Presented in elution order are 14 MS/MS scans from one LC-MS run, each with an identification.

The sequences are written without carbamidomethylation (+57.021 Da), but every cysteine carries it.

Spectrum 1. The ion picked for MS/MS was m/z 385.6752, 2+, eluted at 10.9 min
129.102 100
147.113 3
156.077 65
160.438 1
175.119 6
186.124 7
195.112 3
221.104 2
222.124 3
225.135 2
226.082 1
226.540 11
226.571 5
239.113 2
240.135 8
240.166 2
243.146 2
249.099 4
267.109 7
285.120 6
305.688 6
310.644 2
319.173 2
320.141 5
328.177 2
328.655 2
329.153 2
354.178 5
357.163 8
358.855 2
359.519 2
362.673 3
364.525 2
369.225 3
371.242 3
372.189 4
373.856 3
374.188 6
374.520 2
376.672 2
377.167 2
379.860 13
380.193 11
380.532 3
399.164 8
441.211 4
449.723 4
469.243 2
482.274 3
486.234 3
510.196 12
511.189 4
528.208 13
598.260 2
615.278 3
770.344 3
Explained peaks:
156.077  y(1) +H
285.120  y(2) +E
399.164  y(3) +N
528.208  y(4) +E
328.655  y(5)(2+) +K
357.163  y(6)(2+) +G
243.146  b(3) +GGK
372.189  b(4) +E
486.234  b(5) +N
615.278  b(6) +E
267.109  y(2)-H2O
510.196  y(4)-H2O
320.141  y(5)-NH3(2+)
225.135  b(3)-H2O
354.178  b(4)-H2O
376.672  prec-H2O(2+)
377.167  prec-NH3(2+)
770.344  prec
Sequences that fit:
1. GGKENEH	0.99
Species: Fervidobacterium pennivorans
Order taken from the database: none

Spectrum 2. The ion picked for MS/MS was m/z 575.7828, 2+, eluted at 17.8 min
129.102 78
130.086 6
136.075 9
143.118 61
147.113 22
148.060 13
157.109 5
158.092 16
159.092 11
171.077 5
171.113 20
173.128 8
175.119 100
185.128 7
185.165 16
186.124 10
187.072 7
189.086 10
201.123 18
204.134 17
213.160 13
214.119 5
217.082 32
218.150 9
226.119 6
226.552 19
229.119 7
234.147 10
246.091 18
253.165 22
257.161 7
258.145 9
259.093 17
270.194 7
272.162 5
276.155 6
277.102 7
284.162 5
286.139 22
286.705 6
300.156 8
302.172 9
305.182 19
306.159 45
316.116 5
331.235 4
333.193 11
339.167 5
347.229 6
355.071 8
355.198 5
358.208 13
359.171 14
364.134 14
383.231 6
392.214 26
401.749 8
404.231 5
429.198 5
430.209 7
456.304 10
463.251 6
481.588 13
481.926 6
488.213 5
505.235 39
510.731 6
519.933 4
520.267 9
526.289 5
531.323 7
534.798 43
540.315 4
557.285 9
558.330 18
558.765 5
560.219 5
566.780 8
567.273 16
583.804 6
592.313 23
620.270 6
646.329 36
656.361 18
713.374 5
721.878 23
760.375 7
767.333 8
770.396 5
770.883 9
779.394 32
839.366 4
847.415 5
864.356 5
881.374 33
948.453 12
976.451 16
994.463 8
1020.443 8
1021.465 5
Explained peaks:
175.119  y(1) +R
505.235  y(4) +NSE
620.270  y(5) +D
767.333  y(6) +F
881.374  y(7) +N
270.194  b(2) +LR
646.329  b(5) +NFD
760.375  b(6) +N
847.415  b(7) +S
976.451  b(8) +E
157.109  y(1)-H2O
158.092  y(1)-NH3
488.213  y(4)-NH3
864.356  y(7)-NH3
1020.443  y(8)-NH3
510.731  y(8)-NH3(2+)
253.165  b(2)-NH3
948.453  a(8)
566.780  prec-H2O(2+)
567.273  prec-NH3(2+)
Sequences that fit:
1. LRNFDNSER	0.99
Species: Fervidobacterium pennivorans
Order taken from the database: L1-R2

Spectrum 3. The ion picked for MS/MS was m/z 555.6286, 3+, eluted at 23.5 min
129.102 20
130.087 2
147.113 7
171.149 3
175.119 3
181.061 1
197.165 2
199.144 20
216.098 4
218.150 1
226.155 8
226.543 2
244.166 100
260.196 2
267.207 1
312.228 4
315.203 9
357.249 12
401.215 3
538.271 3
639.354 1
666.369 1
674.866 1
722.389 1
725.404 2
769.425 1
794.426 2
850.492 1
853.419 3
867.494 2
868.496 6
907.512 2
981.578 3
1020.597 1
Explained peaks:
175.119  y(1) +R
401.215  y(3) +PE
538.271  y(4) +H
666.369  y(5) +K
794.426  y(6) +Q
907.512  y(7) +L
1020.597  y(8) +I
639.354  y(10)(2+) +EQ
674.866  y(11)(2+) +A
216.098  b(2) +SQ
Sequences that fit:
1. SQTAEQILQKHPER	0.90
Species: Fervidobacterium pennivorans
Order taken from the database: S1-Q2, E5-Q6, P12-E13

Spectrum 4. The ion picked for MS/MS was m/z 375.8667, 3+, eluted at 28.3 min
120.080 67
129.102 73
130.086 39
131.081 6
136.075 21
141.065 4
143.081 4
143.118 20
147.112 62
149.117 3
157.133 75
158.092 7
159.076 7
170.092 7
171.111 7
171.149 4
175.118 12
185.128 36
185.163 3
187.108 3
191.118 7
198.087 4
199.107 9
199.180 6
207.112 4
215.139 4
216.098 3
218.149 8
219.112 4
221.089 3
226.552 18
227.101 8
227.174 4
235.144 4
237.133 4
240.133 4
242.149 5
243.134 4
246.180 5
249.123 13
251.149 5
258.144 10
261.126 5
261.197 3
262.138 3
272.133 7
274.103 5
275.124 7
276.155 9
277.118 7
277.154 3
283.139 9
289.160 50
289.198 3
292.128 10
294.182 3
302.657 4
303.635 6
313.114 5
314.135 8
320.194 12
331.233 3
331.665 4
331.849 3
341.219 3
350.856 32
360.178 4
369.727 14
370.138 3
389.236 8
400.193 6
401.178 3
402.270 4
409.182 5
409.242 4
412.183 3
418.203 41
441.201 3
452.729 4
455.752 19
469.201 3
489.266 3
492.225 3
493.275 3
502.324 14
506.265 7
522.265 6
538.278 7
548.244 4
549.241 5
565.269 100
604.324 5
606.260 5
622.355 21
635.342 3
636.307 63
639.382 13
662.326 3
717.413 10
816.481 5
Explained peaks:
147.112  y(1) +K
276.155  y(2) +E
389.236  y(3) +L
502.324  y(4) +L
639.382  y(5) +H
320.194  y(5)(2+)
369.727  y(6)(2+) +V
455.752  y(8)(2+) +GD
216.098  b(3) +GGT
129.102  y(1)-H2O
130.086  y(1)-NH3
258.144  y(2)-H2O
622.355  y(5)-NH3
198.087  b(3)-H2O
370.138  b(5)-H2O
469.201  b(6)-H2O
606.260  b(7)-H2O
303.635  b(7)-H2O(2+)
360.178  b(8)-H2O(2+)
274.103  internal-TGD
409.182  internal-GDVH
493.275  internal-HLLE
Sequences that fit:
1. GGTGDVHLLEK	0.99
Species: Fervidobacterium pennivorans
Order taken from the database: G1-T3, G4-D5

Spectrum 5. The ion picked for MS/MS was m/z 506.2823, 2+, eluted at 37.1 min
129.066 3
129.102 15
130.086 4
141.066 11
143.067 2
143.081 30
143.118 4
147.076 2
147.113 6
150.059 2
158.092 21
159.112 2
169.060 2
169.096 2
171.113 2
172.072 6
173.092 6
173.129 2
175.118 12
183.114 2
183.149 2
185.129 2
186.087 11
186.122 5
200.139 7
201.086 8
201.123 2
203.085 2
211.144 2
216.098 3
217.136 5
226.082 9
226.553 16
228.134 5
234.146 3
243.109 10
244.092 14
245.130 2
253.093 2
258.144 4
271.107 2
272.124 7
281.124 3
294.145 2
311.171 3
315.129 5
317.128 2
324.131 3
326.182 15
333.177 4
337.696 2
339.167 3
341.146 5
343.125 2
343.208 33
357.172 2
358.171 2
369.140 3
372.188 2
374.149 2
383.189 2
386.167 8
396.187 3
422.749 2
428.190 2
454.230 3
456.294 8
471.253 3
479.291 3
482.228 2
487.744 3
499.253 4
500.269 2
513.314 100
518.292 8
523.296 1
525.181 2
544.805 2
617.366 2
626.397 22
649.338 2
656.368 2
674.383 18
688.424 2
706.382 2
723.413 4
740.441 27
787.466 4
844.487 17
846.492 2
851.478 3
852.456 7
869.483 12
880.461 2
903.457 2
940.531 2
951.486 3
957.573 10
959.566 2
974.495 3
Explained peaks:
175.118  y(1) +R
343.208  y(3) +PA
456.294  y(4) +L
513.314  y(5) +G
626.397  y(6) +I
740.441  y(7) +N
869.483  y(8) +E
143.081  b(2) +AA
272.124  b(3) +E
386.167  b(4) +N
499.253  b(5) +I
158.092  y(1)-NH3
326.182  y(3)-NH3
723.413  y(7)-NH3
851.478  y(8)-H2O
852.456  y(8)-NH3
369.140  b(4)-NH3
482.228  b(5)-NH3
358.171  a(4)
471.253  a(5)
143.118  internal-IG-CO
169.096  internal-PA
171.113  internal-IG
173.092  internal-AE-CO
183.149  internal-LP-CO
200.139  internal-NI-CO
201.086  internal-AE
211.144  internal-LP
216.098  internal-EN-CO
226.082  internal-EN-H2O
228.134  internal-NI
244.092  internal-EN
315.129  internal-AEN
Sequences that fit:
1. AAENIGLPAR	0.99
Species: Fervidobacterium pennivorans
Order taken from the database: P8-A9

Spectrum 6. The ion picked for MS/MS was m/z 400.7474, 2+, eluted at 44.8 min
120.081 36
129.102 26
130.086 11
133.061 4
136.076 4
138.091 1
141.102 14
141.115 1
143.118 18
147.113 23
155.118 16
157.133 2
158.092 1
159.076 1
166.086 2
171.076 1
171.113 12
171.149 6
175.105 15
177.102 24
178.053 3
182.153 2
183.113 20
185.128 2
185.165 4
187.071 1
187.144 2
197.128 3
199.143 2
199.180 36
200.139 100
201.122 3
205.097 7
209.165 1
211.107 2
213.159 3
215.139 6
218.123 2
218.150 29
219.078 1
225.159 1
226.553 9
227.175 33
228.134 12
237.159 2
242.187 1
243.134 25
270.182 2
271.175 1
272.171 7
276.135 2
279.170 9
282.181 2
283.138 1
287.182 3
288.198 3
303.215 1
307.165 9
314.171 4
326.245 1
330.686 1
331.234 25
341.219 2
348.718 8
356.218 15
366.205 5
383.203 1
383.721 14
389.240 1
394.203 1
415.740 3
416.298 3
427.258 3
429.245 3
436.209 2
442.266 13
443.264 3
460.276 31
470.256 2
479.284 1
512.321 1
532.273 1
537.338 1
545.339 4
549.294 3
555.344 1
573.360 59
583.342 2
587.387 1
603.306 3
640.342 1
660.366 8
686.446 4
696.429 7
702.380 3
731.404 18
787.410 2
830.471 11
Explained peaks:
147.113  y(1) +K
218.150  y(2) +A
331.234  y(3) +L
460.276  y(4) +E
573.360  y(5) +I
287.182  y(5)(2+)
686.446  y(6) +I
228.134  b(2) +NI
341.219  b(3) +I
470.256  b(4) +E
583.342  b(5) +L
129.102  y(1)-H2O
130.086  y(1)-NH3
201.122  y(2)-NH3
442.266  y(4)-H2O
555.344  y(5)-H2O
211.107  b(2)-NH3
200.139  a(2)
314.171  internal-ELA
356.218  internal-IIE
427.258  internal-IELA
Sequences that fit:
1. NIIELAK	0.99
Species: Fervidobacterium pennivorans
Order taken from the database: none

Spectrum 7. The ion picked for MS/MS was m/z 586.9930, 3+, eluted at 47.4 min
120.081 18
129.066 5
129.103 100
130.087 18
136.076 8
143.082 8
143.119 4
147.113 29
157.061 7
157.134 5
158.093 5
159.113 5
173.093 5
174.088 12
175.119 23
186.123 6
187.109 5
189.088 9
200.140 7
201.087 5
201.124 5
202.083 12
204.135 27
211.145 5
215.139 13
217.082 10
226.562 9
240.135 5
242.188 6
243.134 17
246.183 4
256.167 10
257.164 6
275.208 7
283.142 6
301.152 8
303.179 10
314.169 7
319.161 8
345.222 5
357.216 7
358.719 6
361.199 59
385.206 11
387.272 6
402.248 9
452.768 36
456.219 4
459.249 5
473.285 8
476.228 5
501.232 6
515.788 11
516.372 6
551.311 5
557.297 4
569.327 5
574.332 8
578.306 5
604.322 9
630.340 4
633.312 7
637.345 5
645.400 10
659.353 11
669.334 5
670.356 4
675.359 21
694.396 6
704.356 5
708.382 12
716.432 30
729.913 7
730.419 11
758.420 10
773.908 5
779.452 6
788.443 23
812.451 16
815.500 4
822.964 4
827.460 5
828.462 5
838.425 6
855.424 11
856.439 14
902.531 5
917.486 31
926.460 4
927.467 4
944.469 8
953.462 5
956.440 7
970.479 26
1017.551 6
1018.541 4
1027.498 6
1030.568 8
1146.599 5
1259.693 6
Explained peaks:
147.113  y(1) +K
275.208  y(2) +K
645.400  y(5) +ELQ
716.432  y(6) +A
358.719  y(6)(2+)
815.500  y(7) +V
902.531  y(8) +S
1017.551  y(9) +D
1146.599  y(10) +E
1259.693  y(11) +L
694.396  y(12)(2+) +K
729.913  y(13)(2+) +A
779.452  y(14)(2+) +V
822.964  y(15)(2+) +S
202.083  b(2) +NS
301.152  b(3) +V
944.469  b(9)
129.103  y(1)-H2O
130.087  y(1)-NH3
283.142  b(3)-H2O
926.460  b(9)-H2O
174.088  a(2)
730.419  y(13)(2+)+i
927.467  b(9)-H2O+i
Sequences that fit:
1. NSVAKLEDSVAELQKK	0.99
Species: Fervidobacterium pennivorans
Order taken from the database: E12-Q14

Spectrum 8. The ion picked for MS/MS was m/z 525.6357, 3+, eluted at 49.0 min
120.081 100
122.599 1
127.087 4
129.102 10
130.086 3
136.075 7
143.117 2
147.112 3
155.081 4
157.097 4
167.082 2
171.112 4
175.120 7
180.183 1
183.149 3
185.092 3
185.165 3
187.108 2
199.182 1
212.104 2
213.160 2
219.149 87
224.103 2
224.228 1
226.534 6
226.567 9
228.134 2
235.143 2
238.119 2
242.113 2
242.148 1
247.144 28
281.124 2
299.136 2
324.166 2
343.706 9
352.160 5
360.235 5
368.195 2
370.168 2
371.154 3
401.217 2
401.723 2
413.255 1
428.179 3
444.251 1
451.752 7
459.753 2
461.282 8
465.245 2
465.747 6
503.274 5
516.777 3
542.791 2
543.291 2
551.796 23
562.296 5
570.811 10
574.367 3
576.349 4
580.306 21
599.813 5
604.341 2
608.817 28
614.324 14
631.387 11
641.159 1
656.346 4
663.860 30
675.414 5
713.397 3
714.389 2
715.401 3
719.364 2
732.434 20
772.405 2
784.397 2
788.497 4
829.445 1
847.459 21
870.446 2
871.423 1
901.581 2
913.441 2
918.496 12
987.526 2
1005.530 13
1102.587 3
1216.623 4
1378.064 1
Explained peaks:
175.120  y(1) +R
576.349  y(5)
675.414  y(6) +V
788.497  y(7) +I
901.581  y(8) +I
242.148  b(2) +IQ
Sequences that fit:
1. IQGM[+15.9949]DIIIVTTAKR	0.90
Species: Fervidobacterium pennivorans
Order taken from the database: I1-Q2, G3-I6, T10-K13
Another precursor seems to contribute: FVLGGPSADTGLTGRK, 3+, precursor 525.95. Ions: y(1) 147.112, b(2) 247.144, y(3) 360.235, y(4) 461.282, y(5) 574.367, y(6) 631.387, y(7) 732.434, y(8) 847.459, y(9) 918.496, y(10) 1005.530, y(11) 1102.587, b(13) 1216.623

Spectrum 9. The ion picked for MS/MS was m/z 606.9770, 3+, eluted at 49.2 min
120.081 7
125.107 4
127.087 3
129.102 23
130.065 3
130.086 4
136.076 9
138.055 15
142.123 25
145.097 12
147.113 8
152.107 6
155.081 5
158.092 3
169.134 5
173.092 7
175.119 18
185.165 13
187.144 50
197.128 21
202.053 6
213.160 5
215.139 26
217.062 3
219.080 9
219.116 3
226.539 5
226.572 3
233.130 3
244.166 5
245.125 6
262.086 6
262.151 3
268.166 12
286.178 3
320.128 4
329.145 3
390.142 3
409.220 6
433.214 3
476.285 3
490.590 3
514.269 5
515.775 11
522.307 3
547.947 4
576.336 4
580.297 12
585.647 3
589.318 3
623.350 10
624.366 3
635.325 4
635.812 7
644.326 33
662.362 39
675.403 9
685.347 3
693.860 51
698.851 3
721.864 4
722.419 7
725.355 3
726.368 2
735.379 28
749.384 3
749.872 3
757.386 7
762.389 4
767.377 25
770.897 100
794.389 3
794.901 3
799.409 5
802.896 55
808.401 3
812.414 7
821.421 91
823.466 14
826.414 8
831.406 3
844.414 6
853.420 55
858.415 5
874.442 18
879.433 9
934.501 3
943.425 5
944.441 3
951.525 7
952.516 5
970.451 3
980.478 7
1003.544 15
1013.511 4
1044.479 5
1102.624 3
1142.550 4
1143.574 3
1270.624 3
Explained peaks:
175.119  y(1) +R
262.151  y(2) +S
476.285  y(4) +TI
662.362  y(5) +W
874.442  y(7) +PD
515.775  y(8)(2+) +R
580.297  y(9)(2+) +E
644.326  y(10)(2+) +Q
693.860  y(11)(2+) +V
767.377  y(12)(2+) +M[+15.9949]
802.896  y(13)(2+) +A
853.420  y(14)(2+) +T
215.139  b(2) +IT
286.178  b(3) +A
433.214  b(4) +M[+15.9949]
158.092  y(1)-NH3
245.125  y(2)-NH3
1013.511  y(8)-NH3
1142.550  y(9)-NH3
1270.624  y(10)-NH3
635.325  y(10)-H2O(2+)
635.812  y(10)-NH3(2+)
685.347  y(11)-NH3(2+)
735.379  y(12)-CH4SO(2+)
770.897  y(13)-CH4SO(2+)
794.389  y(13)-NH3(2+)
821.421  y(14)-CH4SO(2+)
844.414  y(14)-H2O(2+)
197.128  b(2)-H2O
268.166  b(3)-H2O
514.269  b(5)-H2O
187.144  a(2)
585.647  prec-CH4SO(3+)
145.097  internal-TA-CO
155.081  internal-TA-H2O
173.092  internal-TA
219.080  internal-AM[+15.9949]
320.128  internal-TAM[+15.9949]
Sequences that fit:
1. ITAM[+15.9949]VQERPDWTISR	0.99
Species: Fervidobacterium pennivorans
Order taken from the database: P9-D10, T12-I13
Another precursor seems to contribute: M[+15.9949]NQTVTISFR, 2+, precursor 606.81. Ions: b(2) 262.086, b(3) 390.142, y(3) 409.220, y(4) 522.307, y(5) 623.350, y(6) 722.419, y(7) 823.466, y(8) 951.525

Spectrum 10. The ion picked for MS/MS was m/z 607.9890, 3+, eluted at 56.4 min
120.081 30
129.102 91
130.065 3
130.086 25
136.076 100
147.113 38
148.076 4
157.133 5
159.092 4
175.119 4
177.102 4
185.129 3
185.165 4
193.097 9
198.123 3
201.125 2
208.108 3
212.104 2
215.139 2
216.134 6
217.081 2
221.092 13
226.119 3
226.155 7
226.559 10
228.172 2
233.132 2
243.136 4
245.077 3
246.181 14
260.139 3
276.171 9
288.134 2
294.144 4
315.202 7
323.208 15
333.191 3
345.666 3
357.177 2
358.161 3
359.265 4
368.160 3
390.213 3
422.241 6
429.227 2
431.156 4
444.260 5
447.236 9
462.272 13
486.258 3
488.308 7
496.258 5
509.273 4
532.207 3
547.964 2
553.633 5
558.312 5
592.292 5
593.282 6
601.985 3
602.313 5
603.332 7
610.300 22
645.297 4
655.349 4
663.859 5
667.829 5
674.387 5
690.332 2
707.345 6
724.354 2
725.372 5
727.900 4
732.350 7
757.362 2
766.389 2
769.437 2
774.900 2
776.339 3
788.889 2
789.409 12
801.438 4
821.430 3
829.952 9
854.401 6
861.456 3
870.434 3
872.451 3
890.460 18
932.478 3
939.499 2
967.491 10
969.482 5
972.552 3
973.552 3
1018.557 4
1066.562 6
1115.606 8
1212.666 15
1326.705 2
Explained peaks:
147.113  y(1) +K
246.181  y(2) +V
359.265  y(3) +L
488.308  y(4) +E
603.332  y(5) +D
789.409  y(6) +W
890.460  y(7) +T
1018.557  y(8) +K
1115.606  y(9) +P
558.312  y(9)(2+)
1212.666  y(10) +P
1326.705  y(11) +N
663.859  y(11)(2+)
727.900  y(12)(2+) +K
801.438  y(13)(2+) +F
829.952  y(14)(2+) +G
553.633  y(14)(3+)
221.092  b(2) +YG
368.160  b(3) +F
496.258  b(4) +K
610.300  b(5) +N
707.345  b(6) +P
667.829  b(11)(2+)
732.350  b(12)(2+) +E
788.889  b(13)(2+) +L
129.102  y(1)-H2O
130.086  y(1)-NH3
228.172  y(2)-H2O
872.451  y(7)-H2O
655.349  y(11)-NH3(2+)
821.430  y(14)-NH3(2+)
592.292  b(5)-H2O
690.332  b(6)-NH3
345.666  b(6)-NH3(2+)
193.097  a(2)
601.985  prec-H2O(3+)
602.313  prec-NH3(3+)
212.104  internal-NP
215.139  internal-EL-CO
217.081  internal-DE-CO
226.155  internal-PK
243.136  internal-EL
245.077  internal-DE
260.139  internal-TW-CO
276.171  internal-FK
288.134  internal-TW
323.208  internal-PPK
333.191  internal-GFK
358.161  internal-DEL
390.213  internal-FKN
431.156  internal-WDE
447.236  internal-GFKN
532.207  internal-TWDE
120.081  imm(F)
136.076  imm(Y)
159.092  imm(W)
Sequences that fit:
1. YGFKNPPKTWDELVK	0.99
Species: Fervidobacterium pennivorans
Order taken from the database: none

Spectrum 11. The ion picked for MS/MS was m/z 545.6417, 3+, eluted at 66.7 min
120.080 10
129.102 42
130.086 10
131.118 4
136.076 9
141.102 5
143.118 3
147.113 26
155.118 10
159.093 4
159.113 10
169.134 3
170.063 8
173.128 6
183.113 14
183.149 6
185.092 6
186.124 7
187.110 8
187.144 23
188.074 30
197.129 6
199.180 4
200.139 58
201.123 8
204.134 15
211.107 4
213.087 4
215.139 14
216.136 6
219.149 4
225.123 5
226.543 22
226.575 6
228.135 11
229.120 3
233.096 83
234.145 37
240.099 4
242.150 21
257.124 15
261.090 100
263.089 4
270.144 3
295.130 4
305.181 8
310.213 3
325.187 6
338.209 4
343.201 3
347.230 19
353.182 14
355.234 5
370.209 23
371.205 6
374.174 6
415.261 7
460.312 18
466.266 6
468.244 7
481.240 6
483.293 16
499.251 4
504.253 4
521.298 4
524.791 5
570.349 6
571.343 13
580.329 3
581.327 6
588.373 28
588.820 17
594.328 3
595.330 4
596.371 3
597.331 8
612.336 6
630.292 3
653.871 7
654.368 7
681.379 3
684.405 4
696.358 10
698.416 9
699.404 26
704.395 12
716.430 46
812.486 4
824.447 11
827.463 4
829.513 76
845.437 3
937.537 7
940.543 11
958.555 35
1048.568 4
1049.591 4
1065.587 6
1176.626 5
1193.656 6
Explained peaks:
147.113  y(1) +K
204.134  y(2) +G
305.181  y(3) +T
468.244  y(4) +Y
581.327  y(5) +I
696.358  y(6) +D
824.447  y(7) +K
937.537  y(8) +I
1065.587  y(9) +Q
1193.656  y(10) +Q
597.331  y(10)(2+)
653.871  y(11)(2+) +I
704.395  y(12)(2+) +T
228.135  b(2) +NL
129.102  y(1)-H2O
130.086  y(1)-NH3
186.124  y(2)-H2O
187.110  y(2)-NH3
1048.568  y(9)-NH3
524.791  y(9)-NH3(2+)
1176.626  y(10)-NH3
588.820  y(10)-NH3(2+)
211.107  b(2)-NH3
200.139  a(2)
370.209  internal-IQQ
483.293  internal-IQQI
136.076  imm(Y)
654.368  y(11)(2+)+i
Sequences that fit:
1. NLTIQQIKDIYTGK	0.99
Species: Fervidobacterium pennivorans
Order taken from the database: N1-L2

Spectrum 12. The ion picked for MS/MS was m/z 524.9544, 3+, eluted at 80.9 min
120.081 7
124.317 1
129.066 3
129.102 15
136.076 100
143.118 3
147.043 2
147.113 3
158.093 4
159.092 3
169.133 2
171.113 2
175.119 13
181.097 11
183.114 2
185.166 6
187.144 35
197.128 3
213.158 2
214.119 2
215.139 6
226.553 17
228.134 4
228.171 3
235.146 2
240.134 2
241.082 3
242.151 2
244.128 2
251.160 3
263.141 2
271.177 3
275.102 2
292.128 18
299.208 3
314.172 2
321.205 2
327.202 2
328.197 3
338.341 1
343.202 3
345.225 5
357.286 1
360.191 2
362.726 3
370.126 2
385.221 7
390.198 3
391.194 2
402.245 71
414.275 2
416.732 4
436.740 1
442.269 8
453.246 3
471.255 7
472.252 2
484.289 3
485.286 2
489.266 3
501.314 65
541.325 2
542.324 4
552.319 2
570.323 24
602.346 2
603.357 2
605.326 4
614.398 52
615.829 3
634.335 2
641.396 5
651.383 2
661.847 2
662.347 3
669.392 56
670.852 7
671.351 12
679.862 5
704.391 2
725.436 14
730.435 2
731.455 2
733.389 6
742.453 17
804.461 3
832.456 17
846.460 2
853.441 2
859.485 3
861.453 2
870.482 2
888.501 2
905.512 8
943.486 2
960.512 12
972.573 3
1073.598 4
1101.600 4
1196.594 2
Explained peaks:
147.113  y(1) +K
390.198  y(3) +NE
489.266  y(4) +V
602.346  y(5) +L
730.435  y(6) +K
859.485  y(7) +E
972.573  y(8) +L
1101.600  y(9) +E
615.829  y(10)(2+) +E
679.862  y(11)(2+) +Q
215.139  b(2) +TL
343.202  b(3) +Q
129.102  y(1)-H2O
471.255  y(4)-H2O
670.852  y(11)-H2O(2+)
671.351  y(11)-NH3(2+)
197.128  b(2)-H2O
187.144  a(2)
Sequences that fit:
1. TLQEELEKLVNEK	0.90
Species: Fervidobacterium pennivorans
Order taken from the database: T1-L2, N11-E12
Another precursor seems to contribute: GAVKDVVYQLVGGLR, 3+, precursor 525.31. Ions: b(2) 129.066, y(1) 175.119, b(3) 228.134, y(3) 345.225, y(4) 402.245, y(5) 501.314, b(6) 570.323, y(6) 614.398, b(7) 669.392, y(7) 742.453, b(8) 832.456, b(9) 960.512, b(10) 1073.598

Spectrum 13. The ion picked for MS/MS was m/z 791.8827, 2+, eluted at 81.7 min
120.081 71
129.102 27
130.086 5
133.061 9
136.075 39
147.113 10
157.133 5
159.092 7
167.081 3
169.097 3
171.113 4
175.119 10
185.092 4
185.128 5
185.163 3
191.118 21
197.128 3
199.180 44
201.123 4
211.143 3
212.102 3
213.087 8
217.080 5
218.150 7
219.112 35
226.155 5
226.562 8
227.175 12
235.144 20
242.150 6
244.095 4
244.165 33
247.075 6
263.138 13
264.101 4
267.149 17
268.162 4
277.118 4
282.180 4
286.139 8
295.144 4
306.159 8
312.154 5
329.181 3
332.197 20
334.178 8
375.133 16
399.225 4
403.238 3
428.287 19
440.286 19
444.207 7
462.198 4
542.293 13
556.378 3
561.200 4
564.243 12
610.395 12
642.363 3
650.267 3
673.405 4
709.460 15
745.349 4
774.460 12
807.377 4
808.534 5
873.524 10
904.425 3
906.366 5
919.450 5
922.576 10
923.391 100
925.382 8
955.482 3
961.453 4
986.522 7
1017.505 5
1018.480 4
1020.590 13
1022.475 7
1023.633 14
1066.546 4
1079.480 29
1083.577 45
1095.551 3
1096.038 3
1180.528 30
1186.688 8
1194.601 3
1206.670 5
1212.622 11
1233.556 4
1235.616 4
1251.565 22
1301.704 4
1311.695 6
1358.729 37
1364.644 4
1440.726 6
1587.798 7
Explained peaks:
175.119  y(1) +R
306.159  y(2) +M
564.243  y(4) +EE
923.391  y(7) +PFD
462.198  y(7)(2+)
1079.480  y(9) +GV
1180.528  y(10) +T
1251.565  y(11) +A
1364.644  y(12) +L
219.112  b(2) +AF
332.197  b(3) +L
906.366  y(7)-NH3
1233.556  y(11)-H2O
642.363  b(7)-H2O
191.118  a(2)
329.181  internal-ATGV
120.081  imm(F)
Sequences that fit:
1. AFLATGVPFDEEMR	0.99
Species: Fervidobacterium pennivorans
Order taken from the database: A1-F2, G6-V7, P8-D10
Another precursor seems to contribute: VYAAGLDVFEVEPPTDELRQK, 3+, precursor 792.74. Ions: y(1) 147.113, b(2) 263.138, b(3) 334.178, y(8) 986.522, y(9) 1083.577, y(10) 1212.622, y(11) 1311.695, y(12) 1440.726, y(13) 1587.798

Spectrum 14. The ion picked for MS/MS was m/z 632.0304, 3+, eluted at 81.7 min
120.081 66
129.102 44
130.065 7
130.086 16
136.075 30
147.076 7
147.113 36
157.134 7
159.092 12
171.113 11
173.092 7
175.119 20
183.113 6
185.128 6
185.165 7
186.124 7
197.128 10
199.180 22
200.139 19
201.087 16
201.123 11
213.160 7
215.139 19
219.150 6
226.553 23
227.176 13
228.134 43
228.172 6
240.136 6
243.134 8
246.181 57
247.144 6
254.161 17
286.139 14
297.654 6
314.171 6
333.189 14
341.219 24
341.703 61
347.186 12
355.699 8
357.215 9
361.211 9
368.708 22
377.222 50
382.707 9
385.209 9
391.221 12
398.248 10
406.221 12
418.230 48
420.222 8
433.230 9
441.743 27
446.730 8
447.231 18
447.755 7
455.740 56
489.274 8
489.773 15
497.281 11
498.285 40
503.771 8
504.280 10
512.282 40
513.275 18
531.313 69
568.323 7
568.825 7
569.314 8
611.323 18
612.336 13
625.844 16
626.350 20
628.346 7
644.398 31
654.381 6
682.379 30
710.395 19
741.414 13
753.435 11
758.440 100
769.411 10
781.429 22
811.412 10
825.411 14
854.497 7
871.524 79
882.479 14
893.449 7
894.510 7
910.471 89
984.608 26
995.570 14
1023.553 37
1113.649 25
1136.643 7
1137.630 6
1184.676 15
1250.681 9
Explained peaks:
147.113  y(1) +K
246.181  y(2) +V
361.211  y(3) +D
418.230  y(4) +G
531.313  y(5) +I
644.398  y(6) +I
758.440  y(7) +N
871.524  y(8) +L
984.608  y(9) +I
1113.649  y(10) +E
1184.676  y(11) +A
254.161  b(2) +RP
497.281  b(4) +KD
611.323  b(5) +N
710.395  b(6) +V
355.699  b(6)(2+)
781.429  b(7) +A
391.221  b(7)(2+)
910.471  b(8) +E
455.740  b(8)(2+)
1023.553  b(9) +I
512.282  b(9)(2+)
1136.643  b(10) +L
568.825  b(10)(2+)
1250.681  b(11) +N
625.844  b(11)(2+)
682.379  b(12)(2+) +I
129.102  y(1)-H2O
130.086  y(1)-NH3
228.172  y(2)-H2O
741.414  y(7)-NH3
854.497  y(8)-NH3
240.136  b(4)-H2O(2+)
297.654  b(5)-NH3(2+)
347.186  b(6)-NH3(2+)
382.707  b(7)-NH3(2+)
893.449  b(8)-NH3
446.730  b(8)-H2O(2+)
447.231  b(8)-NH3(2+)
503.771  b(9)-NH3(2+)
753.435  a(7)
882.479  a(8)
626.350  prec-NH3(3+)
171.113  internal-VA
173.092  internal-AE-CO
199.180  internal-IL-CO
200.139  internal-LN-CO
201.087  internal-AE
215.139  internal-EI-CO
227.176  internal-IL
228.134  internal-LN
243.134  internal-EI
286.139  internal-IGD
314.171  internal-AEI
341.219  internal-ILN
385.209  internal-IGDV
Sequences that fit:
1. RPKDNVAEILNIIGDVK	0.99
Species: Fervidobacterium pennivorans
Order taken from the database: R1-P2, K3-D4

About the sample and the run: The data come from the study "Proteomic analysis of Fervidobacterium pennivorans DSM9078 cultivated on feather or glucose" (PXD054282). Derived from Fervidobacterium pennivorans DSM 9078. Experimental condition: strain: DSM 9078; genome: CP003260. Cleavage enzyme: trypsin. Tandem mass spectra were obtained on Orbitrap Exploris 480.